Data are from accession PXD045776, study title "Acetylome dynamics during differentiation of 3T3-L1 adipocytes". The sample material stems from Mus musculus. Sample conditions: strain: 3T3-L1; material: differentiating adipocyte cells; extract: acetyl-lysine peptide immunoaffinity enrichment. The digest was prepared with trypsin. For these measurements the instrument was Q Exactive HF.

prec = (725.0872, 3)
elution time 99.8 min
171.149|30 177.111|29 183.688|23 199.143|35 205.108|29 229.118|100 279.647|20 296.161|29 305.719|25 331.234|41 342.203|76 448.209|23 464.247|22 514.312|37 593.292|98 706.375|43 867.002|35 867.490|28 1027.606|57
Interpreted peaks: 331.234 = y(2) +K(+56.03)K | 1027.606 = y(9) | 514.312 = y(9)^2 | 867.002 = y(16)^2 | 229.118 = b(2) +VE | 342.203 = b(3) +L | 296.161 = PPT internal | 464.247 = PPTPA internal | 593.292 = PPTPAE internal
Proposed peptide: VELVPPTPAEIPTAIQSVK(+56.03)K
Probability: 20%
Not ruled out: VELVPPTPAEIPTAIQSVKK(+56.03) (confidence 15%); something else (confidence 65%)
Precursor neutral mass: 2172.240 Da